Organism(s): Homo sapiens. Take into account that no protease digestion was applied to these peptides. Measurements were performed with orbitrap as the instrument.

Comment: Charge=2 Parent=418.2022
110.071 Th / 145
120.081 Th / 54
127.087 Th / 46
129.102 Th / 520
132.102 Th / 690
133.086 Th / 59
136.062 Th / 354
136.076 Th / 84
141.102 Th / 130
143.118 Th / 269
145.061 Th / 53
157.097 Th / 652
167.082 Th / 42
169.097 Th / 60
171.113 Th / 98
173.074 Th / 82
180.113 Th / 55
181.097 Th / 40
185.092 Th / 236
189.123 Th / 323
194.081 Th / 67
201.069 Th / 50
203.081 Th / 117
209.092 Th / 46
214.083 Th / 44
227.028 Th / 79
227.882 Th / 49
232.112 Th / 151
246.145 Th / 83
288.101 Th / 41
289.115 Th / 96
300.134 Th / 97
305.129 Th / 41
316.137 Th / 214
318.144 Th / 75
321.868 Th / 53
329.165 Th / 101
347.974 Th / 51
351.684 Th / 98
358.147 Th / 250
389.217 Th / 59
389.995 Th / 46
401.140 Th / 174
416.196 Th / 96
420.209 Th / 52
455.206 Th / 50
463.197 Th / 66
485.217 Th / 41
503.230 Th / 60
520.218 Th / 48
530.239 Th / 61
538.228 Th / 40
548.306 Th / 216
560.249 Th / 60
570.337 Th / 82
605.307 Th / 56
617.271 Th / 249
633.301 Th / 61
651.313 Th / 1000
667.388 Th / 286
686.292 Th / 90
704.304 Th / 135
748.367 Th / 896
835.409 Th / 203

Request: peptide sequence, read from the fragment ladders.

The uncharged mass of the precursor at m/z 418.2022 (2+) is 834.390 Da.

y series, read from the C-terminus, starting from water plus a proton (19.018):
y1 132.102: +113.084 = L/I
y2 189.123: +57.021 = G
y3 246.145: +57.022 = G
y5 420.209: +174.064 = a gap that fits A + C, or S + S (order open)
y6 548.306: +128.097 = K
y7 651.313: +103.007 = C
y8 748.367: +97.054 = P
Last y ion to MH+: 87.03 = S

Take a proton (1.007) as the start and read the b series from the N-terminus:
b2 185.092: +184.085 = a gap that fits P + S (order open)
b3 288.101: +103.009 = C
b4 416.196: +128.095 = K
b5 503.230: +87.034 = S
b(n) 704.304: +201.074 = a gap that fits N + S (order open)
End of the b ladder to MH+ - H2O: 113.08 = L/I

The complement of y 246.145 lies 87.03 from b 503.230: S

Spectrum assigned to SPCKSSGGL (calc. 834.391 Da). These steps cannot tell L from I.

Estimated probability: 99%
Marked peaks:
m/z 132.102: y1
m/z 189.123: y2
m/z 246.145: y3
m/z 420.209: y5
m/z 548.306: y6
m/z 651.313: y7
m/z 748.367: y8
m/z 185.092: b2
m/z 288.101: b3
m/z 416.196: b4
m/z 503.230: b5
m/z 704.304: b8
m/z 171.113: y2-H2O
m/z 633.301: y7-H2O
m/z 167.082: b2-H2O
m/z 485.217: b5-H2O
m/z 686.292: b8-H2O
m/z 157.097: a2
m/z 145.061: internal SG
m/z 173.074: internal PC-CO
m/z 201.069: internal PC
m/z 232.112: internal CK
m/z 289.115: internal SSGG
m/z 329.165: internal PCK
m/z 560.249: internal PCKSSG